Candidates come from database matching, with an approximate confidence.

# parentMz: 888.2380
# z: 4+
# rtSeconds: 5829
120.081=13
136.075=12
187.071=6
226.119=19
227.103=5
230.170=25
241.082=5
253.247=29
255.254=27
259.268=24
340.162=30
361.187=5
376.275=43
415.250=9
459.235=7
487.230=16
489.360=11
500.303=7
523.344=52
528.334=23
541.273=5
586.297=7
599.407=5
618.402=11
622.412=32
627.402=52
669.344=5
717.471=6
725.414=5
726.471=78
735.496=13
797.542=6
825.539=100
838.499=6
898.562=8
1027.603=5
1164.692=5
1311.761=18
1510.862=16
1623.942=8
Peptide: no peptide assigned
Precursor neutral mass: 3548.923 Da

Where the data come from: In terms of species, the sample is from Lathyrus oleraceus subsp. oleraceus. Protein cleavage by trypsin. The experiment used Q Exactive as its mass spectrometer.